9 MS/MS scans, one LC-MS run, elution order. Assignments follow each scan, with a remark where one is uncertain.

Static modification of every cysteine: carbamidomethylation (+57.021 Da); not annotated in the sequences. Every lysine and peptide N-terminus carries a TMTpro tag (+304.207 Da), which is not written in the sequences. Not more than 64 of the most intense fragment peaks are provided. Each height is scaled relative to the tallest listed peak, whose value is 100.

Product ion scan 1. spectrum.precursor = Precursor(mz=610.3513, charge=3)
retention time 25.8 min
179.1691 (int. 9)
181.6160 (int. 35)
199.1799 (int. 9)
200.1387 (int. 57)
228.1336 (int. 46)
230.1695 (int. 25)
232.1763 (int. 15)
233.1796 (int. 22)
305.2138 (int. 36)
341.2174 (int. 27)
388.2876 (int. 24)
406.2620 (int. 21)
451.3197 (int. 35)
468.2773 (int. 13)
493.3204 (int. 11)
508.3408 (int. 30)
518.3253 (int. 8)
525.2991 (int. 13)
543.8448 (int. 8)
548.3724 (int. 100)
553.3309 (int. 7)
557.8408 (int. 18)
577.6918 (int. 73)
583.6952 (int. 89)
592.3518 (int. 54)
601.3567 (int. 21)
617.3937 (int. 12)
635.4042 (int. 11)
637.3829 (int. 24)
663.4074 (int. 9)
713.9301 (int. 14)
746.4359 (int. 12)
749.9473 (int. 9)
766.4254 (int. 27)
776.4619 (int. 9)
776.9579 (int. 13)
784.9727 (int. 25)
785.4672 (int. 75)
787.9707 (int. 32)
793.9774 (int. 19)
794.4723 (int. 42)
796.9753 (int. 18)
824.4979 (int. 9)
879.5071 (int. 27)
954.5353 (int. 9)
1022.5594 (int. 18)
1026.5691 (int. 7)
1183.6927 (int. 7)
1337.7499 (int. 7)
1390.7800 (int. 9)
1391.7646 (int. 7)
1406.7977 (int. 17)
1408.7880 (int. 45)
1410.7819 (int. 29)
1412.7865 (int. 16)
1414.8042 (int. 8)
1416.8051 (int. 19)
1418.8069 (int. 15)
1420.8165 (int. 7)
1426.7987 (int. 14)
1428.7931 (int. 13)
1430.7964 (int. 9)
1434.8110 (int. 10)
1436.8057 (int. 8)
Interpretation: TFKES(ph)PK [0.99]
Calculated monoisotopic mass: 1828.0317 Da | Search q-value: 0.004
Fragment ions: 451.32 (y1), 548.37 (y2), 406.26 (b1), 553.33 (b2), 493.32 (b3++), 557.84 (b4++), 617.39 (y3-H3PO4), 746.44 (y4-H3PO4), 663.41 (y6-H3PO4++), 1183.69 (b5-H3PO4), 592.35 (b5-H3PO4++), 577.69 (p-H3PO4+++), 305.21 (cleaved tag)

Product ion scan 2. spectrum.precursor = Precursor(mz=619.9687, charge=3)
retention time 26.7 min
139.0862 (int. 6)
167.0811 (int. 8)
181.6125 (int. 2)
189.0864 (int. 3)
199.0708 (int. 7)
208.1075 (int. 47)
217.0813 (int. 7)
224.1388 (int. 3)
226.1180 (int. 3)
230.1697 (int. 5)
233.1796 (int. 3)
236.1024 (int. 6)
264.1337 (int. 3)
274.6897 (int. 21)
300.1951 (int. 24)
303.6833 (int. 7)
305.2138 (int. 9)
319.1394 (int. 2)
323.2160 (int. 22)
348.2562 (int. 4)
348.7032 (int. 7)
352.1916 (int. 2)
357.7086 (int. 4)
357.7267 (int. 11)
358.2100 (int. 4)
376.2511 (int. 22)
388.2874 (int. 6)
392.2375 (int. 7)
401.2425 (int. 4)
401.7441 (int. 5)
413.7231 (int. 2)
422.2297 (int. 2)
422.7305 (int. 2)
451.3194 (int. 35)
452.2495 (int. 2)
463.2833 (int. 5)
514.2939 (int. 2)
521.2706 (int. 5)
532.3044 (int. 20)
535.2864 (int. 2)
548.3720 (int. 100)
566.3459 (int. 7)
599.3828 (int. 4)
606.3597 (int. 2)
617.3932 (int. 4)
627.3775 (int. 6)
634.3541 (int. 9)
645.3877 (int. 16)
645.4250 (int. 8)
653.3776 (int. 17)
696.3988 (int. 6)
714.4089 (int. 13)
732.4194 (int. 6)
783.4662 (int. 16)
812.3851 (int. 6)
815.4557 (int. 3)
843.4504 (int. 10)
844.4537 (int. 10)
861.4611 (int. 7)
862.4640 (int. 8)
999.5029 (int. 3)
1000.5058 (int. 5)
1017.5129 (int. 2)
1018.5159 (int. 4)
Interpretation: ASS(ph)LSESS(ph)PPK [0.90]
Calculated monoisotopic mass: 1856.8819 Da
Fragment ions: 451.32 (y1), 548.37 (y2), 274.69 (y2++), 645.43 (y3), 323.22 (y3++), 376.25 (b1), 463.28 (b2), 357.73 (y4-H3PO4++), 401.24 (y5-H3PO4++), 532.30 (b3-H3PO4), 645.39 (b4-H3PO4), 732.42 (b5-H3PO4), 812.39 (b5-H2O), 861.46 (b6-H3PO4), 348.26 (a1), 189.09 (int(SE-CO)), 199.07 (int(SE-H2O)), 217.08 (int(SE)), 305.21 (cleaved tag), 862.46 (b6-H3PO4 isotope)

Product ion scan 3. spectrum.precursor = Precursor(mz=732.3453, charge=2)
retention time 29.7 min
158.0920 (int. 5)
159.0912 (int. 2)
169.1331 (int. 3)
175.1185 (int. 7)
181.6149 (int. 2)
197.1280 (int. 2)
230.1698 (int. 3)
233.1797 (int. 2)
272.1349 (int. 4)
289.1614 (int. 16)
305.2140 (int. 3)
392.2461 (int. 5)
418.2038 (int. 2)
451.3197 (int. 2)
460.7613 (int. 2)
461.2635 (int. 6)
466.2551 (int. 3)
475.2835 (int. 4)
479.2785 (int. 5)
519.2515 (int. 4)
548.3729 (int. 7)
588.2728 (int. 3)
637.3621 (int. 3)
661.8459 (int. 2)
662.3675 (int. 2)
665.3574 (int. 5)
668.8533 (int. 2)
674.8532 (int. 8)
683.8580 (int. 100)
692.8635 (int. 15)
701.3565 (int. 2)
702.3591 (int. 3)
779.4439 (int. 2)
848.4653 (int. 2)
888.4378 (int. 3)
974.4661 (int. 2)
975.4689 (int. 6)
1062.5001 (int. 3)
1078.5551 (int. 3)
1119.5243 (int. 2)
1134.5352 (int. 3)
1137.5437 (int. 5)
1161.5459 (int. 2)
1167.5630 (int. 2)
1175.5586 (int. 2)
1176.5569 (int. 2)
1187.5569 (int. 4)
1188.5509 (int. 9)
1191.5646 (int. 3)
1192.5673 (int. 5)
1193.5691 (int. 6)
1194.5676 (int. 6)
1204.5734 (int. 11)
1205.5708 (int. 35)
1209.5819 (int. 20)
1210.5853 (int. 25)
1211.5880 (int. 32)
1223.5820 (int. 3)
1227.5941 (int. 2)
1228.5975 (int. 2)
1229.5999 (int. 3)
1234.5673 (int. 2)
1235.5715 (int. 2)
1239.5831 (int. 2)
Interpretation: SSWLS(ph)TEGGR [0.98]
Calculated monoisotopic mass: 1462.6778 Da | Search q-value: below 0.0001
Fragment ions: 175.12 (y1), 289.16 (y3), 418.20 (y4), 519.25 (y5), 392.25 (b1), 479.28 (b2), 665.36 (b3), 158.09 (y1-NH3), 272.13 (y3-NH3), 588.27 (y6-H3PO4), 701.36 (y7-H3PO4), 974.47 (y9-H3PO4), 461.26 (b2-H2O), 637.36 (a3), 159.09 (immonium W), 305.21 (cleaved tag)

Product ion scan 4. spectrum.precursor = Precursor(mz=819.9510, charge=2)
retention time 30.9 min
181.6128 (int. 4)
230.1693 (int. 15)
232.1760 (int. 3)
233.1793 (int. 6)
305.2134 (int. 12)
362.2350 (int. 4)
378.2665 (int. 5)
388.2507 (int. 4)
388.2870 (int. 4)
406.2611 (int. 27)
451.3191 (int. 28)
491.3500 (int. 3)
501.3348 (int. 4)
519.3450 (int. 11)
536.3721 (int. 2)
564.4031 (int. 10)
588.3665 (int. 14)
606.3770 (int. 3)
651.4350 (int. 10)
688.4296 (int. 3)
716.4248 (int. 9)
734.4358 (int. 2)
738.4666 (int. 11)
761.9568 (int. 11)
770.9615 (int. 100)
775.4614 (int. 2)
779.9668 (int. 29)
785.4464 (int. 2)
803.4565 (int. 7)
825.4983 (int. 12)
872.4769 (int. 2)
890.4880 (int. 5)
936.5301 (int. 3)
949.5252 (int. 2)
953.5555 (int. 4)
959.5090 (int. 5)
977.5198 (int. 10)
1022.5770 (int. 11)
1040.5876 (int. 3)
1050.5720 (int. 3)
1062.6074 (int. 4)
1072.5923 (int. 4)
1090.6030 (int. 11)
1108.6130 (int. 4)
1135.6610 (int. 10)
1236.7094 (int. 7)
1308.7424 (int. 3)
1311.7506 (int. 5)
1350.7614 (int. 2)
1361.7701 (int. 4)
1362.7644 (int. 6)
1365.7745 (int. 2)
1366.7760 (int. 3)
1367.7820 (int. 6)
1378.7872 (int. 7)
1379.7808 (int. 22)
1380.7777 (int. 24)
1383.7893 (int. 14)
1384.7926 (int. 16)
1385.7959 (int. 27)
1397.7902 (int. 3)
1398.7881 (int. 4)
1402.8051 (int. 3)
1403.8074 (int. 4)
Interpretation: TIS(ph)QSSSLK [0.98]
Calculated monoisotopic mass: 1637.8886 Da | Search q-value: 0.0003
Fragment ions: 451.32 (y1), 564.40 (y2), 651.44 (y3), 738.47 (y4), 825.50 (y5), 953.56 (y6), 406.26 (b1), 519.35 (b2), 936.53 (y6-NH3), 1022.58 (y7-H3PO4), 1135.66 (y8-H3PO4), 501.33 (b2-H2O), 588.37 (b3-H3PO4), 716.42 (b4-H3PO4), 803.46 (b5-H3PO4), 890.49 (b6-H3PO4), 977.52 (b7-H3PO4), 1090.60 (b8-H3PO4), 378.27 (a1), 491.35 (a2), 770.96 (p-H3PO4++), 305.21 (cleaved tag)

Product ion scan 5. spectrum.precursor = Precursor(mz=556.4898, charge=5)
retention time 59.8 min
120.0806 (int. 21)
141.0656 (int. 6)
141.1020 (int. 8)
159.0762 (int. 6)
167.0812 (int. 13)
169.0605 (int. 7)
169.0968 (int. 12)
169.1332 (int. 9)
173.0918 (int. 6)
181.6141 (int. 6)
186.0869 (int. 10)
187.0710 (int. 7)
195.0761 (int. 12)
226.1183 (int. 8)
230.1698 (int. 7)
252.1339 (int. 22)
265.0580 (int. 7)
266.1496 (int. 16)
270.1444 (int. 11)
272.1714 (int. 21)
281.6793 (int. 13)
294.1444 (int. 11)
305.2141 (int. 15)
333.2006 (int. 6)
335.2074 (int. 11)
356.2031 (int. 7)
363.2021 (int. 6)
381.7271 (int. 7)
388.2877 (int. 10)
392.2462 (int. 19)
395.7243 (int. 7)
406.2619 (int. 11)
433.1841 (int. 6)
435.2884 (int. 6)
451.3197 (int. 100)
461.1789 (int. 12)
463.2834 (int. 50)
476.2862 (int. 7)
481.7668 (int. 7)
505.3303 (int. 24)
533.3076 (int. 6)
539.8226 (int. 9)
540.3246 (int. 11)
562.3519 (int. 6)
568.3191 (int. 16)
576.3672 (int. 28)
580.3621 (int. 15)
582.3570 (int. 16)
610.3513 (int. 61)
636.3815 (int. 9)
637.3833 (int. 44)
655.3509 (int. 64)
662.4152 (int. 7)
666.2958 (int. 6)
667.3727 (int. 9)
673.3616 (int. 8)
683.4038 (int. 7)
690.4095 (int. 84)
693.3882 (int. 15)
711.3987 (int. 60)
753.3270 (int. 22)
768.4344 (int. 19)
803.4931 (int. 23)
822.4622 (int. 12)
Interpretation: SAFTPAT(ph)ATGSSPSPVLGQGEK [0.50]; else SAFTPATATGSS(ph)PSPVLGQGEK [0.15]; else SAFTPATATGSSPS(ph)PVLGQGEK [0.15]
Fragment ions (first sequence): 451.32 (y1), 580.36 (y2), 637.38 (y3), 822.46 (y5), 392.25 (b1), 463.28 (b2), 610.35 (b3), 711.40 (b4), 562.35 (y2-H2O), 281.68 (y2-H2O++), 693.39 (b4-H2O), 435.29 (a2), 582.36 (a3), 683.40 (a4), 252.13 (int(TPA-H2O)), 270.14 (int(TPA)), 120.08 (immonium F), 305.21 (cleaved tag)

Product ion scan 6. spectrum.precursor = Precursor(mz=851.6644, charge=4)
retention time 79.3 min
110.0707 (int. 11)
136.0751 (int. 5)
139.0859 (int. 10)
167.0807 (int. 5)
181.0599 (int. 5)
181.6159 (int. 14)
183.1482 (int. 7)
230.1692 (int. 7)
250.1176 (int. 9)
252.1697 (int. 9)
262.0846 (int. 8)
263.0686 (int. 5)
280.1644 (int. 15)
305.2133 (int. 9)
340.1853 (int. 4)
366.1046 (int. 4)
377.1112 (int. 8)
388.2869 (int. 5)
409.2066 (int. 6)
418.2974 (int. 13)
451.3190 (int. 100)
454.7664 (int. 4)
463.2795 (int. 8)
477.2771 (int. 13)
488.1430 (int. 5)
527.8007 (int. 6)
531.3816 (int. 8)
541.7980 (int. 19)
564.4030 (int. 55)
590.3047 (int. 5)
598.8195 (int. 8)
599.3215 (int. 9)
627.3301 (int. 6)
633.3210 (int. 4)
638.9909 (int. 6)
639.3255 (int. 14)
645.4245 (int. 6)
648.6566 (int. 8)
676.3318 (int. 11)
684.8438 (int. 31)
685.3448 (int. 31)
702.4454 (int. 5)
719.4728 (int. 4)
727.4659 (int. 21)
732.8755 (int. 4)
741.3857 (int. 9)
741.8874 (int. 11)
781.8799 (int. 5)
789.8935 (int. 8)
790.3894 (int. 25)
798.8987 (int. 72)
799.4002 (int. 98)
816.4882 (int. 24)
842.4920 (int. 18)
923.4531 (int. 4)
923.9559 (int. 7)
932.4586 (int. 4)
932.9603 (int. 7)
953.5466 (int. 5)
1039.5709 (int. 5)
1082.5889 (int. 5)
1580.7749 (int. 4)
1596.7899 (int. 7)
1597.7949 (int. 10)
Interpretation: LLNGNHENGDLDPTS(ph)PLENM(ox)DYIK [0.85]; else LLNGNHENGDLDPT(ph)SPLENM(ox)DYIK [0.10]
Calculated monoisotopic mass: 3402.6300 Da
Fragment ions (first sequence): 451.32 (y1), 564.40 (y2), 727.47 (y3), 842.49 (y4), 418.30 (b1), 531.38 (b2), 645.42 (b3), 702.45 (b4), 816.49 (b5), 953.55 (b6), 477.28 (b6++), 1082.59 (b7), 541.80 (b7++), 598.82 (b8++), 627.33 (b9++), 684.84 (b10++), 741.39 (b11++), 1596.79 (b12), 798.90 (b12++), 1039.57 (y6-CH4SO), 590.30 (b8-NH3++), 676.33 (b10-NH3++), 732.88 (b11-NH3++), 789.89 (b12-H2O++), 790.39 (b12-NH3++), 932.46 (b15-H3PO4++), 262.08 (int(NM(ox))), 263.07 (int(M(ox)D)), 340.19 (int(PLE)), 366.10 (int(PTS(ph))), 377.11 (int(NM(ox)D)), 110.07 (immonium H), 136.08 (immonium Y), 305.21 (cleaved tag), 599.32 (b8++ isotope), 685.34 (b10++ isotope), 741.89 (b11++ isotope), 799.40 (b12++ isotope), 932.96 (b15-H3PO4++ isotope), 1597.79 (b12 isotope)

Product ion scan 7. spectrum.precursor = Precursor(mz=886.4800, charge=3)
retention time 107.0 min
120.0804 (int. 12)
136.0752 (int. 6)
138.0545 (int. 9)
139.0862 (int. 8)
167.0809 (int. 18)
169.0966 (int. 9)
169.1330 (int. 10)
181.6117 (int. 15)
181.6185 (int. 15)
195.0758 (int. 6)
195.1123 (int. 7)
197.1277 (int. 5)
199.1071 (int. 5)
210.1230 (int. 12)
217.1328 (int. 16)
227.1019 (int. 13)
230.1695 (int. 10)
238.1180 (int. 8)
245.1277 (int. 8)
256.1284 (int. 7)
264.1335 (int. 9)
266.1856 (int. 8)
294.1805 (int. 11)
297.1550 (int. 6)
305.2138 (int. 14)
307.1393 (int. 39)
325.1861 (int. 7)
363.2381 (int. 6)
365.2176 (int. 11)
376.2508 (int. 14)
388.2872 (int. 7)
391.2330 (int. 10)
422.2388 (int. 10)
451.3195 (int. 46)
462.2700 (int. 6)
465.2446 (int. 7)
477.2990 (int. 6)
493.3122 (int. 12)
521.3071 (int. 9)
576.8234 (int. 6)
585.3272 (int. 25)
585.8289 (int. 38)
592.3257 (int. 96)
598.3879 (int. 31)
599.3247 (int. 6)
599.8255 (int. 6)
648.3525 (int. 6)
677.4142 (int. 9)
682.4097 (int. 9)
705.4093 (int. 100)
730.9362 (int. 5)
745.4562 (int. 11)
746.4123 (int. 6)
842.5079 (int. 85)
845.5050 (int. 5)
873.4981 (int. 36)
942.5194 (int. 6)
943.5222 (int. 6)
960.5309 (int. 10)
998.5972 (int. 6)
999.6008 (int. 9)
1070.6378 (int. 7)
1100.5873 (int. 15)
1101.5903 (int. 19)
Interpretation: ATDIPASAS(ph)PPPVAGVPFFK [0.98]
Calculated monoisotopic mass: 2656.4163 Da | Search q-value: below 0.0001
Fragment ions: 451.32 (y1), 598.39 (y2), 745.46 (y3), 842.51 (y4), 998.60 (y6), 376.25 (b1), 477.30 (b2), 592.33 (b3), 705.41 (b4), 873.50 (b6), 960.53 (b7), 942.52 (b7-H2O), 1100.59 (b9-H3PO4), 677.41 (a4), 845.51 (a6), 169.10 (int(PA)), 169.13 (int(PV-CO)), 195.11 (int(PP)), 197.13 (int(PV)), 217.13 (int(PF-CO)), 238.12 (int(PAS-H2O)), 245.13 (int(PF)), 256.13 (int(PAS)), 294.18 (int(PPV)), 325.19 (int(PVAG)), 365.22 (int(PPVA)), 391.23 (int(PPPV)), 422.24 (int(PPVAG)), 462.27 (int(PPPVA)), 521.31 (int(PPVAGV)), 120.08 (immonium F), 305.21 (cleaved tag), 943.52 (b7-H2O isotope), 1101.59 (b9-H3PO4 isotope)

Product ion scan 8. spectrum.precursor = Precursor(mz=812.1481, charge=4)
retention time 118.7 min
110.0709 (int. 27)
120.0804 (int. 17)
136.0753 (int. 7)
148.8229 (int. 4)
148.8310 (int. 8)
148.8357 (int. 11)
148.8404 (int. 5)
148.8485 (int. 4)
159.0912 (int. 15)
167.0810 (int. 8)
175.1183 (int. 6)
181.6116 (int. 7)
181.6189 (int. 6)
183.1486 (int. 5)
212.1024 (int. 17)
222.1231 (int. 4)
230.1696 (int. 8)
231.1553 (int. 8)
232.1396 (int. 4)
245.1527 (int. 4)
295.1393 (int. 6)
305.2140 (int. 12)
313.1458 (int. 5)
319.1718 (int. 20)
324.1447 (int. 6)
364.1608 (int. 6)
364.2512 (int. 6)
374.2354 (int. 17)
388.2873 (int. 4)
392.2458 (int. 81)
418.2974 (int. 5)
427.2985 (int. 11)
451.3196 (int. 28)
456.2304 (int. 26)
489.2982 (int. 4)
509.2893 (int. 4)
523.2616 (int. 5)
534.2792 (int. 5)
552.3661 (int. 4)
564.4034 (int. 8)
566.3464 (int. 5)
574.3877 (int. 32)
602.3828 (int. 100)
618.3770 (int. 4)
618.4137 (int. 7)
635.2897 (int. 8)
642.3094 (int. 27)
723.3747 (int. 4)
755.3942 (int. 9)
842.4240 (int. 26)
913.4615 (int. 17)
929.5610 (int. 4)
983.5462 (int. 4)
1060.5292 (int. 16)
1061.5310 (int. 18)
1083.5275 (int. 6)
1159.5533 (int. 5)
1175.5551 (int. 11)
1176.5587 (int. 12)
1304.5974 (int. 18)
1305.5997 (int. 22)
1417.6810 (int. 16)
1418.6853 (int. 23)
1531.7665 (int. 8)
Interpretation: SPLPNTS(ph)PQGTNHLIEDFASLWHSGR [0.80]; else SPLPNT(ph)SPQGTNHLIEDFASLWHSGR [0.15]; else SPLPNTSPQGT(ph)NHLIEDFASLWHSGR [0.05]
Fragment ions (first sequence): 175.12 (y1), 232.14 (y2), 319.17 (y3), 456.23 (y4), 642.31 (y5), 755.39 (y6), 842.42 (y7), 913.46 (y8), 1060.53 (y9), 1175.56 (y10), 1304.60 (y11), 1417.68 (y12), 392.25 (b1), 489.30 (b2), 602.38 (b3), 313.15 (y5-NH3++), 983.55 (b7-H3PO4), 364.25 (a1), 574.39 (a3), 212.10 (int(PN)), 324.14 (int(WH)), 635.29 (int(PQGTNH)), 110.07 (immonium H), 120.08 (immonium F), 159.09 (immonium W), 305.21 (cleaved tag), 1061.53 (y9 isotope), 1176.56 (y10 isotope), 1305.60 (y11 isotope), 1418.69 (y12 isotope)

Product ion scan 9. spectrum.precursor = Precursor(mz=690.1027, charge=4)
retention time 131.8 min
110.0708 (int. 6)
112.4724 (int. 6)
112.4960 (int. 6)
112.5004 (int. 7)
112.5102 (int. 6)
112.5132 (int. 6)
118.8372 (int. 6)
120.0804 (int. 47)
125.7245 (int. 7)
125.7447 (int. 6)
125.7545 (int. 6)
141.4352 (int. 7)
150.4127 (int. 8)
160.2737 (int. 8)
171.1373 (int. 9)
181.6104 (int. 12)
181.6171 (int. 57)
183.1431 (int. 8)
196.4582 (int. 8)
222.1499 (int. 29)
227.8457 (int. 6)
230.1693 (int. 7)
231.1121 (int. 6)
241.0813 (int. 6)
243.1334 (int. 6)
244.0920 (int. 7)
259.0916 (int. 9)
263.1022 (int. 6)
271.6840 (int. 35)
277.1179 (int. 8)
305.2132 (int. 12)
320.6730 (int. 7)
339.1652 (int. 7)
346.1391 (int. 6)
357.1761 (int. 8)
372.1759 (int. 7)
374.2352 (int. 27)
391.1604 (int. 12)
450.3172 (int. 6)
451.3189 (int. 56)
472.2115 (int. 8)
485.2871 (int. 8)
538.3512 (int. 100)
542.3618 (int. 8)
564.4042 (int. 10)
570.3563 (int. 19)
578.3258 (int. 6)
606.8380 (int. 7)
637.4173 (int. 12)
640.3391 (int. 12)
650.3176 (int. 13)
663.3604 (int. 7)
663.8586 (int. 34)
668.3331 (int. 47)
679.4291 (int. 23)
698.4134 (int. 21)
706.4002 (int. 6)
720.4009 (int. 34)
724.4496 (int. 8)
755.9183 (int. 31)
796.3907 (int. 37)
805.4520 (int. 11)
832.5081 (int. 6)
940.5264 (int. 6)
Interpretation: S(ph)PVQFENLEEIFDTSVSK [0.90]
Calculated monoisotopic mass: 2756.3807 Da | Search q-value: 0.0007
Fragment ions: 451.32 (y1), 538.35 (y2), 637.42 (y3), 724.45 (y4), 940.53 (y6), 472.21 (b1), 668.33 (b3), 796.39 (b4), 570.36 (b3-H3PO4), 650.32 (b3-H2O), 698.41 (b4-H3PO4), 640.34 (a3), 339.17 (int(ENL-H2O)), 357.18 (int(ENL)), 372.18 (int(LEE)), 391.16 (int(FEN)), 120.08 (immonium F), 305.21 (cleaved tag)

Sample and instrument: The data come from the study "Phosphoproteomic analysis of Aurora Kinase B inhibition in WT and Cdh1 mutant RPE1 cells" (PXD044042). Material from Homo sapiens was analysed. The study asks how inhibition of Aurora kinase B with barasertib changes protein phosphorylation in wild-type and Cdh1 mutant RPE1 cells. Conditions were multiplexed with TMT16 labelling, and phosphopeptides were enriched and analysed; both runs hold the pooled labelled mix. The sample: strain: RPE1; material: cells; tmt mix: wild type and Cdh1 mutant, barasertib and untreated. Digestion: trypsin. Acquired on Orbitrap Eclipse with HCD.